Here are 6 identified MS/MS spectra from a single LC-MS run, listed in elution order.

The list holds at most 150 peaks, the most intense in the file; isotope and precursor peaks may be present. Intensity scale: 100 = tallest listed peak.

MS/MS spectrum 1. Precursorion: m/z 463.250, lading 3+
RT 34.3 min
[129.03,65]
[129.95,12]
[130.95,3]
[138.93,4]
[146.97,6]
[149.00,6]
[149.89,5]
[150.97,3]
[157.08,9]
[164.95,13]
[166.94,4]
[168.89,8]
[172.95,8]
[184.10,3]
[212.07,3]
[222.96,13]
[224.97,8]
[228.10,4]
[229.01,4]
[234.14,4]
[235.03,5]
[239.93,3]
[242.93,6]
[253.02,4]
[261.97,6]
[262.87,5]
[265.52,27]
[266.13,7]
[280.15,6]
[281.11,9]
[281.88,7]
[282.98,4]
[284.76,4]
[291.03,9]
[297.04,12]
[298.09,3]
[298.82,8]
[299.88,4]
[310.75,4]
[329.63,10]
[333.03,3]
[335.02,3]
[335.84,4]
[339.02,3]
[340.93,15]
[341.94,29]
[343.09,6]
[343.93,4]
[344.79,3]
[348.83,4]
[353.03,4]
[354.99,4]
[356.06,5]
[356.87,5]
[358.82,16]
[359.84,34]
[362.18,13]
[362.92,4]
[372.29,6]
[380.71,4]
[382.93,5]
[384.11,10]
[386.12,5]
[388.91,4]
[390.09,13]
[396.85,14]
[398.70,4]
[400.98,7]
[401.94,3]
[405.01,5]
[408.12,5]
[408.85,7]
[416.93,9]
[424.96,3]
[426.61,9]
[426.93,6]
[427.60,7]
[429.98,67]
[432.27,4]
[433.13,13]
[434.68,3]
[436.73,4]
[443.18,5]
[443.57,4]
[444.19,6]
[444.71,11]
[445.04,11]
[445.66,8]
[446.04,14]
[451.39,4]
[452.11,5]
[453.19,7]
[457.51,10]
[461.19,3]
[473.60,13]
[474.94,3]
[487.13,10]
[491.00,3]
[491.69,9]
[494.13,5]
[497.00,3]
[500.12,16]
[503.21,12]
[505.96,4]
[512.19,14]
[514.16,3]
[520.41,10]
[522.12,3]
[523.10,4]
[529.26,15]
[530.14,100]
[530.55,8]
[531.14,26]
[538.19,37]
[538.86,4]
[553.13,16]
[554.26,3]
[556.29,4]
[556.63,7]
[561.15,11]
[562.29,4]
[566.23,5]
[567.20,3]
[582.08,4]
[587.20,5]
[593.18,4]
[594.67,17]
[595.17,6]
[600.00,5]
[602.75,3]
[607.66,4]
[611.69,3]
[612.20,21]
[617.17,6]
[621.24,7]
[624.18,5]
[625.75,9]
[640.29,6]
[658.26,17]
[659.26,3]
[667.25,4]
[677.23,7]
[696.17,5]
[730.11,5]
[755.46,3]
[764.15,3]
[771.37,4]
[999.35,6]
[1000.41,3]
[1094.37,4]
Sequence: M[+15.9949]QLNNLKPAAGSK, 99%
Fragment matches: 129.03 y1-H2O, 146.97 y1, 234.14 y2, 265.52 y6++, 291.03 y3, 329.63 y7++, 362.18 y4, 429.98 b7++, 433.13 y5, 457.51 precursor-H2O+++, 500.12 y10++, 503.21 b4, 530.14 y6, 617.17 b5, 658.26 y7, 659.26 y7 isotope, 771.37 y8

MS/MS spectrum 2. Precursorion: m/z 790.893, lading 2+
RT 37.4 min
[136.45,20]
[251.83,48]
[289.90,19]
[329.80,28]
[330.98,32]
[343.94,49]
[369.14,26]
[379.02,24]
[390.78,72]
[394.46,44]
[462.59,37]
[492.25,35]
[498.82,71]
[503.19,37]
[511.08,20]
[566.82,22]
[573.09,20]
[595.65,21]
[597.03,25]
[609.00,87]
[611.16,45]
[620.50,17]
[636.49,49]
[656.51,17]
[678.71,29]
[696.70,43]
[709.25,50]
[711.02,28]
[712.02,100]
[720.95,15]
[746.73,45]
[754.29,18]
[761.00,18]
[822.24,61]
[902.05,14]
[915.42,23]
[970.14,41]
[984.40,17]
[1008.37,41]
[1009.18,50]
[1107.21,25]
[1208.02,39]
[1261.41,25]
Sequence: SAATQNPAQTGANPPR, 90%
Fragment matches: 330.98 b4, 369.14 y3, 573.09 b6, 611.16 y6, 1008.37 y10

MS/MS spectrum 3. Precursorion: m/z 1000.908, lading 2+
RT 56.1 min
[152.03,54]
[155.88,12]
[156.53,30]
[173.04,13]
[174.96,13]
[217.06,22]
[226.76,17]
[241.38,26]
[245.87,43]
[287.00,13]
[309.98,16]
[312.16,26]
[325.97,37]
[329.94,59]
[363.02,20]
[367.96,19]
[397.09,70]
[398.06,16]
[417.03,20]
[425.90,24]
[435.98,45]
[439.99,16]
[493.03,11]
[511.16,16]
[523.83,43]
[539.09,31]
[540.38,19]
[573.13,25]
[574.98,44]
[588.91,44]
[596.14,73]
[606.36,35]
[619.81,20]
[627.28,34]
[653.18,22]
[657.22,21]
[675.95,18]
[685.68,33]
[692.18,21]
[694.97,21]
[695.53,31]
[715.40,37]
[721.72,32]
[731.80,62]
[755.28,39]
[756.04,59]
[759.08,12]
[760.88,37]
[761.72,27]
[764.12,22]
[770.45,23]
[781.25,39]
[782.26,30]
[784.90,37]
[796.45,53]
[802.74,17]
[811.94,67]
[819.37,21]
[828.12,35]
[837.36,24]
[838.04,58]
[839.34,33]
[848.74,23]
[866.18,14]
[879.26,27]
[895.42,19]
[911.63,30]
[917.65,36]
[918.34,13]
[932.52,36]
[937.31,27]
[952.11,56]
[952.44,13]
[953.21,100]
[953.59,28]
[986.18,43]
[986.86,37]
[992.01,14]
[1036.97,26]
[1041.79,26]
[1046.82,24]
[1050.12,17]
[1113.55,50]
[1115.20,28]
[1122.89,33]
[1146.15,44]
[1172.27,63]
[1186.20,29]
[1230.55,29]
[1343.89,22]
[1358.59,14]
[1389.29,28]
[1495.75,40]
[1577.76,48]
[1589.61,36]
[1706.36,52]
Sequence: QGGGGGGGDEGGYGGGAGGGGGYSR, 99%
Fragment matches: 174.96 y1, 511.16 b8-NH3, 539.09 y5, 596.14 y6, 653.18 y7, 692.18 y8-H2O, 764.12 y9-NH3, 781.25 y9, 838.04 y10, 895.42 y11, 952.11 y12, 992.01 precursor-H2O++, 1115.20 y13, 1172.27 y14, 1358.59 y16

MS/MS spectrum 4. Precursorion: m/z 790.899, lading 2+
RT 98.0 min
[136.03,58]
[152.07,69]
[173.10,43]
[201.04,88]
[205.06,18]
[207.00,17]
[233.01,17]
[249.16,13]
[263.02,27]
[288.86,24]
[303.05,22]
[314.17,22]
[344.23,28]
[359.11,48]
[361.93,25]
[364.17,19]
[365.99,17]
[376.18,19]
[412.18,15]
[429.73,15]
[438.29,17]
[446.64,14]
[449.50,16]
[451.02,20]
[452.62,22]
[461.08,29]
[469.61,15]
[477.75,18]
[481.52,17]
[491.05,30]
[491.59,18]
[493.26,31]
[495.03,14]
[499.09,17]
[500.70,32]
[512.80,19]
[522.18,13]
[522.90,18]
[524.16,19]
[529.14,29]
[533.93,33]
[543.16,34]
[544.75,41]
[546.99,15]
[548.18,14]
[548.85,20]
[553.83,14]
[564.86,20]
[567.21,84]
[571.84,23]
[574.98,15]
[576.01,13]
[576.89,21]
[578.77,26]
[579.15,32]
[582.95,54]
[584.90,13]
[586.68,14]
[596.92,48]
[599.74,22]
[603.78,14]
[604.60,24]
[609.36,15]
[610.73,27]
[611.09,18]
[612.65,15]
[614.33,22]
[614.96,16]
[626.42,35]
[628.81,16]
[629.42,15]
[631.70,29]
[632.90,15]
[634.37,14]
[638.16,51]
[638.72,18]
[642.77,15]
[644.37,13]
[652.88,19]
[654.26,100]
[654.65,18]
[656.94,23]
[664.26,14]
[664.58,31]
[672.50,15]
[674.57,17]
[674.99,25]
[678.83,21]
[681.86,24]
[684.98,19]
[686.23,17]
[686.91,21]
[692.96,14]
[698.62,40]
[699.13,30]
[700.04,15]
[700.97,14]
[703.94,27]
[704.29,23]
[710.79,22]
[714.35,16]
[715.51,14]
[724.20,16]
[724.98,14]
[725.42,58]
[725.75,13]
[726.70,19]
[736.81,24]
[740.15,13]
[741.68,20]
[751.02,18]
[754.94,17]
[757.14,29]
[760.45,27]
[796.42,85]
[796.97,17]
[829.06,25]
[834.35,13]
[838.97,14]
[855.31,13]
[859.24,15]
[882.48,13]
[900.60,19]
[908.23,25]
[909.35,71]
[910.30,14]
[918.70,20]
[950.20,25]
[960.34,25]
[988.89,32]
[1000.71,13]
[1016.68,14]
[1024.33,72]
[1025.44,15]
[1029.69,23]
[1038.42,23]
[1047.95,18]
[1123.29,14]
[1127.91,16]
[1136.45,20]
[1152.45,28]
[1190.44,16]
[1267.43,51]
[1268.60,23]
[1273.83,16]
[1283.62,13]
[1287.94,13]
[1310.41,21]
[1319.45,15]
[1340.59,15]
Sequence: SIIDQDLAASTYAGR, 99%
Fragment matches: 136.03 imm Y, 173.10 a2, 201.04 b2, 303.05 y3, 314.17 b3, 529.14 a5, 567.21 y5, 654.26 y6, 725.42 y7, 796.42 y8, 909.35 y9, 910.30 y9 isotope, 1024.33 y10, 1025.44 y10 isotope, 1152.45 y11, 1267.43 y12, 1268.60 y12 isotope

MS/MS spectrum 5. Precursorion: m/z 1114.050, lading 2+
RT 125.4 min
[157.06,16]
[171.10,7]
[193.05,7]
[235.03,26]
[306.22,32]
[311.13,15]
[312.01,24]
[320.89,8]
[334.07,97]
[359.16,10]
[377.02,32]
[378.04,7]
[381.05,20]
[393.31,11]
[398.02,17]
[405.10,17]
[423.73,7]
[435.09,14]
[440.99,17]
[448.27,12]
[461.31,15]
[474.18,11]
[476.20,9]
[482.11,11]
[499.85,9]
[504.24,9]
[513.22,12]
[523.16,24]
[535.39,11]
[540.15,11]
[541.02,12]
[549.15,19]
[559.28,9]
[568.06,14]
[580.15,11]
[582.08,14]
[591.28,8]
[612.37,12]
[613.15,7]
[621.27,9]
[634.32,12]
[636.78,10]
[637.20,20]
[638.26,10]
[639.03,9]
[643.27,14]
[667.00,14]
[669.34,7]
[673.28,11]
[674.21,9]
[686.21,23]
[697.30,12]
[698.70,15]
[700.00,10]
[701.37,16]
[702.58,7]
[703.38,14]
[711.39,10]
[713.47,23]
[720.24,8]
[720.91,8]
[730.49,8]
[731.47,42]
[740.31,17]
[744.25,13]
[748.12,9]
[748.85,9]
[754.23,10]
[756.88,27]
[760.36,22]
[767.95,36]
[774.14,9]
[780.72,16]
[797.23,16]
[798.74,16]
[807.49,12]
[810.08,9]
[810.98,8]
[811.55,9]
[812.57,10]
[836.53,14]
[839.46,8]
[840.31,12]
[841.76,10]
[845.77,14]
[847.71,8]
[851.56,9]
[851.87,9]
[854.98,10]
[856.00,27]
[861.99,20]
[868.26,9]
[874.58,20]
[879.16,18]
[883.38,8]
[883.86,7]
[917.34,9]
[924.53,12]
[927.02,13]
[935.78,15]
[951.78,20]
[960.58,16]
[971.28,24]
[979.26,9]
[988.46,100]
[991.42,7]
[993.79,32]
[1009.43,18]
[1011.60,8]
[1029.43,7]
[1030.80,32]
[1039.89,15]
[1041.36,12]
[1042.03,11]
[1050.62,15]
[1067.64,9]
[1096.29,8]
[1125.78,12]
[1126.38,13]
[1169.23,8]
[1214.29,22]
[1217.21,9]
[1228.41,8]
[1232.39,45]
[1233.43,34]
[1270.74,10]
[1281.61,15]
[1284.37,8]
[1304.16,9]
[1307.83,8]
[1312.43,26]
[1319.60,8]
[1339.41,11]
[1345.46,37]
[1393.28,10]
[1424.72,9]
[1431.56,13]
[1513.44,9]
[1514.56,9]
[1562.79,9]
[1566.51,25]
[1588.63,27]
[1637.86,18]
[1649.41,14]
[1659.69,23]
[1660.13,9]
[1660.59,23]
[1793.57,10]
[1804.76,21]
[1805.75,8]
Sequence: AVYAYAENIEDPNSLM[+15.9949]AVLK, 90%
Fragment matches: 171.10 b2, 306.22 a3, 334.07 b3, 359.16 y3, 377.02 a4, 405.10 b4, 540.15 a5, 559.28 y5-H2O, 568.06 b5, 621.27 b6-H2O, 673.28 y6-NH3 or y12++, 740.31 a7, 767.95 b7, 988.46 y9, 1029.43 y18++, 1096.29 a10, 1232.39 y11, 1233.43 y11 isotope, 1345.46 y12, 1588.63 y14, 1659.69 y15, 1804.76 y16-H2O

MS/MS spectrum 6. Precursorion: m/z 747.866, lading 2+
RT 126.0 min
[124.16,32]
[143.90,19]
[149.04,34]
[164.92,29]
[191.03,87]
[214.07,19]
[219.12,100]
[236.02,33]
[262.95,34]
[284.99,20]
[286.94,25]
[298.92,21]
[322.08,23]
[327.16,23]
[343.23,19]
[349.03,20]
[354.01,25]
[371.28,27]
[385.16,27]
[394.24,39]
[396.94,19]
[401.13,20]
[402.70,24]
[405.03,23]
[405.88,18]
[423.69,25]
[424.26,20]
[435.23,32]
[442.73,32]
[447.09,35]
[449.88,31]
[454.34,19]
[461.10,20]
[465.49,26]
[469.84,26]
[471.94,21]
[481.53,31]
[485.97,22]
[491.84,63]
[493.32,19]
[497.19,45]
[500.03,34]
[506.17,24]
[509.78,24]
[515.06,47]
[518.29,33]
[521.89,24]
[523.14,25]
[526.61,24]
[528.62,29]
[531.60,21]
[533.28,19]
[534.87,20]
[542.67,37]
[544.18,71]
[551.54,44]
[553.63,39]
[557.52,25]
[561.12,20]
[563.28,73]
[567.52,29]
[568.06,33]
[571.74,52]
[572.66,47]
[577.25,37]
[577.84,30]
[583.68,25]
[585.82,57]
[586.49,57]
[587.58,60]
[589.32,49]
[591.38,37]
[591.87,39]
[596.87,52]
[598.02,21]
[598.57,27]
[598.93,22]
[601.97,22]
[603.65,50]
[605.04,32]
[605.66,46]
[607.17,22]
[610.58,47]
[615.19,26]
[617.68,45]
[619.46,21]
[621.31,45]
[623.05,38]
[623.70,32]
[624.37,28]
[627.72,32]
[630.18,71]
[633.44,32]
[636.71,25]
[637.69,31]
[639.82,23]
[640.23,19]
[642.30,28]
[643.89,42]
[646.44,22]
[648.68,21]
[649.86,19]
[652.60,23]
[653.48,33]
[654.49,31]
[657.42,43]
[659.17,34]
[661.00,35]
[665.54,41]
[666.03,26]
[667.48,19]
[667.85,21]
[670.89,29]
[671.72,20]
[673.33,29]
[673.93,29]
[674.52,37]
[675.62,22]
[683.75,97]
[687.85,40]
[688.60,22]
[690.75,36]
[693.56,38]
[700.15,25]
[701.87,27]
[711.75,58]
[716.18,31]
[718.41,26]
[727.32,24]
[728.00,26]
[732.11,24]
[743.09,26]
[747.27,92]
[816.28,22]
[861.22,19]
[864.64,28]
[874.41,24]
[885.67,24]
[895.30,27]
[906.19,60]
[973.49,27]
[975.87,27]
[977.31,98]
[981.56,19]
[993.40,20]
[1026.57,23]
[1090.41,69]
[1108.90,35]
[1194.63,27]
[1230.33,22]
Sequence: AFADIADGIDALM[+15.9949]R, 98%
Fragment matches: 191.03 a2, 219.12 b2, 322.08 y2, 405.03 b4, 435.23 y3, 506.17 y4, 518.29 b5, 561.12 a6, 589.32 b6, 621.31 y5, 874.41 b9, 906.19 y8, 977.31 y9, 1090.41 y10

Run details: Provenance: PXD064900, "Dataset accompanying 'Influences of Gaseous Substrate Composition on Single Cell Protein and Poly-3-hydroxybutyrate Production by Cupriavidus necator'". The origin of the sample is Cupriavidus necator H16. Enzyme: trypsin. The instrument in this experiment was Orbitrap Fusion Lumos. Fragment tolerance: 0.5 m/z.